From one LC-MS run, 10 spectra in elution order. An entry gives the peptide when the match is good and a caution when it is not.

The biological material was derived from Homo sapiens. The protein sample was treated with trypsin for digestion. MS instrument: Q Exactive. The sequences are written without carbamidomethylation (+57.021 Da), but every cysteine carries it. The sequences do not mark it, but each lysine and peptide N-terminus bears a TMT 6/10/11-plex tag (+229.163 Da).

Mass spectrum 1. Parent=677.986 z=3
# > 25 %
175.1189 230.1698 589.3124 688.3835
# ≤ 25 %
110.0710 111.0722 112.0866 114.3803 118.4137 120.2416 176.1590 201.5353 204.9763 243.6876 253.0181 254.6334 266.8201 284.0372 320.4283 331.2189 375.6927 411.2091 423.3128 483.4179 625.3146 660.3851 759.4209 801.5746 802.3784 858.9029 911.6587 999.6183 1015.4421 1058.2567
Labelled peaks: y1+ at 175.1189 | b1+ at 331.2189 | b5+ at 589.3124 | b6+ at 688.3835 | b7+ at 759.4209 | b15-H3PO4++ at 802.3784 | a6+ at 660.3851 | imm. R-NH3 at 112.0866 | whole tag at 230.1698
Assignment: TGSGGVASSSES[Phospho]NRDRR 0.25 / TGSGGVASS[Phospho]SESNRDRR 0.25 / TGSGGVASSS[Phospho]ESNRDRR 0.20 / TGSGGVAS[Phospho]SSESNRDRR 0.20
The doubt is over which residue is modified.
Organism: Homo sapiens

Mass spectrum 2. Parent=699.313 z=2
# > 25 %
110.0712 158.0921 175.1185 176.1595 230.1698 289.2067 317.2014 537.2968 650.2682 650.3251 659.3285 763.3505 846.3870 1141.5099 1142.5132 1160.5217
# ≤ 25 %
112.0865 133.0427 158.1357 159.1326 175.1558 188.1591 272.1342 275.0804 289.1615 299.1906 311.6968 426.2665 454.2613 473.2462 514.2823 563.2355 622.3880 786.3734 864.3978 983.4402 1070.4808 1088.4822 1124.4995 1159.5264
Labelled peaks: y1+ at 175.1185 | y3+ at 289.1615 | y6+ at 563.2355 | y7+ at 650.2682 | y8+ at 763.3505 | b1+ at 317.2014 | b2+ at 454.2613 | y1-NH3+ at 158.0921 | y3-NH3+ at 272.1342 | y9-H3PO4+ at 846.3870 | y10-H3PO4+ at 983.4402 | b3-H3PO4+ at 537.2968 | a1+ at 289.2067 | a2+ at 426.2665 | prec-H3PO4++ at 650.3251 | int(GGC) at 275.0804 | imm. H at 110.0712 | imm. R-NH3 at 112.0865 | imm. C(cam) at 133.0427 | whole tag at 230.1698
Assignment: SHT[Phospho]LSGGCGGR 0.99
Modified residues: phosphorylation on T3
Backbone bonds with an ion: 7 of 10
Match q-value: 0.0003
Organism: Homo sapiens

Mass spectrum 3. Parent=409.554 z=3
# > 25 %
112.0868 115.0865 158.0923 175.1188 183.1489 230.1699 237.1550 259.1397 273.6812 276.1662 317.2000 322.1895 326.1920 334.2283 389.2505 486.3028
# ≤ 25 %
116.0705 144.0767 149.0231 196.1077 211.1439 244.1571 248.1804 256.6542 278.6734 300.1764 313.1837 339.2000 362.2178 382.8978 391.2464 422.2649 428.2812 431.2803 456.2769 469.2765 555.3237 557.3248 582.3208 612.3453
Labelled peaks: y1+ at 175.1188 | y2+ at 276.1662 | y3+ at 389.2505 | y4+ at 486.3028 | b1+ at 317.2000 | b2++ at 237.1550 | y1-NH3+ at 158.0923 | y2-NH3+ at 259.1397 | y4-NH3+ at 469.2765 | y5-H3PO4+ at 555.3237 | b2-NH3+ at 456.2769 | b3-NH3+ at 557.3248 | b3-H2O++ at 278.6734 | b4-H3PO4++ at 322.1895 | int(PI-CO) at 183.1489 | int(PI) at 211.1439 | imm. R-NH3 at 112.0868 | whole tag at 230.1699
Assignment: SRTS[Phospho]PITR 0.95
Modified residues: phosphorylation on S4
Backbone bonds with an ion: 6 of 7
Organism: Homo sapiens

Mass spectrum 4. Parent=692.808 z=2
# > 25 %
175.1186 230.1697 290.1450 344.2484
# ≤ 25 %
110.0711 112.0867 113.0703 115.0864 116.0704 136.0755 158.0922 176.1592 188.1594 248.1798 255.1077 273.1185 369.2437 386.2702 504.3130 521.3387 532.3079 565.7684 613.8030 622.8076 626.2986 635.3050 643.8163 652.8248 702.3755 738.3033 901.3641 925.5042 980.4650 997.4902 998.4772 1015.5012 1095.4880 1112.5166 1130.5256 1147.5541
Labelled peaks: y1+ at 175.1186 | y2+ at 290.1450 | b1+ at 386.2702 | b6+ at 1095.4880 | y1-NH3+ at 158.0922 | y2-NH3+ at 273.1185 | y6-H3PO4+ at 738.3033 | y7-H3PO4+ at 901.3641 | b2-NH3+ at 532.3079 | b6-H3PO4+ at 997.4902 | b7-H3PO4+ at 1112.5166 | a2+ at 521.3387 | prec-H3PO4++ at 643.8163 | imm. R-NH3 at 112.0867 | imm. Y at 136.0755 | whole tag at 230.1697
Assignment: RYS[Phospho]TYDDR 0.55 / RYST[Phospho]YDDR 0.40
The doubt is over which residue is modified.
Organism: Homo sapiens

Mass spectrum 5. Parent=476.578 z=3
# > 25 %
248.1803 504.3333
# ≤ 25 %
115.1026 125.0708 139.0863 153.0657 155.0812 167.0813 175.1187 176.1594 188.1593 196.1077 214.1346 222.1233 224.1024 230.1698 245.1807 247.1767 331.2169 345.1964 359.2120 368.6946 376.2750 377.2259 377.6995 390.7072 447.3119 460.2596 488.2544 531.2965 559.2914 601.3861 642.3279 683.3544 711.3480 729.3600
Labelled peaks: y1+ at 376.2750 | y2+ at 447.3119 | y3+ at 504.3333 | y4+ at 601.3861 | b1+ at 359.2120 | b2+ at 488.2544 | b3+ at 559.2914 | b4-H2O+ at 642.3279 | b5-H3PO4+ at 729.3600 | a1+ at 331.2169 | a2+ at 460.2596 | a3+ at 531.2965 | whole tag at 230.1698
Assignment: EEATS[Phospho]PGAK 0.80 / EEAT[Phospho]SPGAK 0.20
The doubt is over which residue is modified.
Organism: Homo sapiens

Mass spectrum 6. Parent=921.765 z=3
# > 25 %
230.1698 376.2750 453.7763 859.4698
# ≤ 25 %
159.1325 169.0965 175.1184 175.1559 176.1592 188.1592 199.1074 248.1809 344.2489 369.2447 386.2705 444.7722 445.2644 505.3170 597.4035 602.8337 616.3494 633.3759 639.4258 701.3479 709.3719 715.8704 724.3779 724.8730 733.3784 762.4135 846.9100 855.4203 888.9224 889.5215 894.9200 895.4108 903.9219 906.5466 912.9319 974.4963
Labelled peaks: y1+ at 376.2750 | y2+ at 505.3170 | y3+ at 633.3759 | y4+ at 762.4135 | y5+ at 859.4698 | y6+ at 974.4963 | b1+ at 386.2705 | b3+ at 639.4258 | y3-NH3+ at 616.3494 | b6-H3PO4+ at 906.5466 | b6-H3PO4++ at 453.7763 | b11-H3PO4++ at 724.3779 | b14-H3PO4++ at 903.9219 | int(PA) at 169.0965 | whole tag at 230.1698 | b11-H3PO4++ isotope at 724.8730
Assignment: RPRPST[Phospho]PAEEDEDDPEQEK 0.95 / RPRPS[Phospho]TPAEEDEDDPEQEK 0.05
The doubt is over which residue is modified.
Modified residues: phosphorylation on T6
Backbone bonds with an ion: 8 of 18
Organism: Homo sapiens

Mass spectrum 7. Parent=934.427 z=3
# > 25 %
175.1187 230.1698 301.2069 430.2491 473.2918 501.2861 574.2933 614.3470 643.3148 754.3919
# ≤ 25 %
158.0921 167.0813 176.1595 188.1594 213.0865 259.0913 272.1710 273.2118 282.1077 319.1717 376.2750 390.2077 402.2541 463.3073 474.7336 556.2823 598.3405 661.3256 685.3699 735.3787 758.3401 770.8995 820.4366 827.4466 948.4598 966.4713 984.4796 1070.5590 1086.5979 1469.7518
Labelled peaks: y1+ at 175.1187 | y3+ at 319.1717 | y4+ at 390.2077 | y6+ at 574.2933 | b1+ at 301.2069 | b2+ at 430.2491 | b3+ at 501.2861 | b4+ at 598.3405 | b5+ at 685.3699 | y1-NH3+ at 158.0921 | y6-H2O+ at 556.2823 | y7-H3PO4+ at 643.3148 | y8-H3PO4+ at 758.3401 | y13-H3PO4+ at 1469.7518 | y13-H3PO4++ at 735.3787 | y14-H3PO4++ at 770.8995 | y15-H3PO4++ at 820.4366 | b6-H3PO4+ at 754.3919 | b8-H3PO4+ at 966.4713 | a1+ at 273.2118 | a2+ at 402.2541 | a3+ at 473.2918 | int(PD) at 213.0865 | int(PAGKED) at 827.4466 | whole tag at 230.1698
Assignment: AEAPSS[Phospho]PDVAPAGKEDS[Phospho]PSASGR 0.90
Modified residues: phosphorylation on S6 and phosphorylation on S17
Backbone bonds with an ion: 9 of 22
Organism: Homo sapiens

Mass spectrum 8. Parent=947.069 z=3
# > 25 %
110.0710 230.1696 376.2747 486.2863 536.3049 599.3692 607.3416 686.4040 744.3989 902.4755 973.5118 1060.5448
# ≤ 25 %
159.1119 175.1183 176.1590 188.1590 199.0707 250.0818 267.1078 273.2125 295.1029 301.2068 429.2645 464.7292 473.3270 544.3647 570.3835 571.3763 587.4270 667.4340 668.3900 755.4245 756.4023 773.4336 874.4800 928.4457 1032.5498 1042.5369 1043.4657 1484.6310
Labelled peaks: y1+ at 376.2747 | y2+ at 536.3049 | y3+ at 607.3416 | y4+ at 744.3989 | b1+ at 301.2068 | b2+ at 429.2645 | b3+ at 486.2863 | b4+ at 599.3692 | b5+ at 686.4040 | b6+ at 773.4336 | b7+ at 902.4755 | b8+ at 973.5118 | b9+ at 1060.5448 | y6-H3PO4+ at 928.4457 | y6-H3PO4++ at 464.7292 | y7-H3PO4+ at 1043.4657 | b5-H2O+ at 668.3900 | b6-H2O+ at 755.4245 | b6-NH3+ at 756.4023 | b9-H2O+ at 1042.5369 | a1+ at 273.2125 | a4+ at 571.3763 | a7+ at 874.4800 | a9+ at 1032.5498 | imm. H at 110.0710 | whole tag at 230.1696
Assignment: AQGLSSEASVES[Phospho]NEDS[Phospho]DHACK 0.95
Modified residues: phosphorylation on S12 and phosphorylation on S16
Backbone bonds with an ion: 13 of 20
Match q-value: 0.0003
Organism: Homo sapiens

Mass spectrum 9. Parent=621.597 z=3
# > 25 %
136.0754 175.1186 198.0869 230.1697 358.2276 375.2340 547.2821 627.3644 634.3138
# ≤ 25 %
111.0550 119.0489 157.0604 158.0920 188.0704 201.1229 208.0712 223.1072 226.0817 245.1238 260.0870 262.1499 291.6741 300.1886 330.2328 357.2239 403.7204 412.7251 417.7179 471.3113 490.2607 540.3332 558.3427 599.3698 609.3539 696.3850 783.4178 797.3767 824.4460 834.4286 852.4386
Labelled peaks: y1+ at 175.1186 | y2+ at 262.1499 | y3+ at 375.2340 | y4+ at 490.2607 | y5+ at 547.2821 | y6+ at 634.3138 | y7+ at 797.3767 | b1+ at 358.2276 | b2+ at 471.3113 | b3+ at 558.3427 | y1-NH3+ at 158.0920 | y2-NH3+ at 245.1238 | y3-H2O+ at 357.2239 | b3-H2O+ at 540.3332 | b4-H3PO4+ at 627.3644 | a1+ at 330.2328 | int(LS) at 201.1229 | int(SGD) at 260.0870 | imm. Y at 136.0754 | whole tag at 230.1697
Assignment: QLSS[Phospho]SSS[Phospho]YSGDISR 0.25 / QLSS[Phospho]SS[Phospho]SYSGDISR 0.20 / QLSS[Phospho]S[Phospho]SSYSGDISR 0.15 / QLSSS[Phospho]S[Phospho]SYSGDISR 0.05
The doubt is over which residue is modified.

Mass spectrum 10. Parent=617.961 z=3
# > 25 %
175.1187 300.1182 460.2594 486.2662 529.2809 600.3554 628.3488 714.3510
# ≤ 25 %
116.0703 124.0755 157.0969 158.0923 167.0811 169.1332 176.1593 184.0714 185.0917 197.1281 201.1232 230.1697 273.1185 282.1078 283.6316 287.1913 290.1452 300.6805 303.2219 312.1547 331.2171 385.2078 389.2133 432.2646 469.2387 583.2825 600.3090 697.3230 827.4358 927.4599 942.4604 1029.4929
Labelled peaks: y1+ at 175.1187 | y2+ at 290.1452 | y3+ at 389.2133 | y4+ at 486.2662 | y5+ at 600.3090 | y6+ at 714.3510 | y7+ at 827.4358 | y8+ at 942.4604 | y9+ at 1029.4929 | b1+ at 331.2171 | b2+ at 460.2594 | y1-NH3+ at 158.0923 | y2-NH3+ at 273.1185 | y4-NH3+ at 469.2387 | y5-NH3+ at 583.2825 | y6-NH3+ at 697.3230 | b3-H3PO4+ at 529.2809 | b4-H3PO4+ at 628.3488 | b7-H3PO4+ at 927.4599 | a1+ at 303.2219 | a2+ at 432.2646 | int(PS-CO) at 157.0969 | int(PS-H2O) at 167.0811 | int(VP-CO) at 169.1332 | int(PS) at 185.0917 | int(VP) at 197.1281 | int(PSD-H2O) at 282.1078 | int(PSD) at 300.1182 | int(PVD) at 312.1547 | whole tag at 230.1697
Assignment: TES[Phospho]VPSDINNPVDR 0.99
Modified residues: phosphorylation on S3
Backbone bonds with an ion: 11 of 13
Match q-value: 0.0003
Organism: Homo sapiens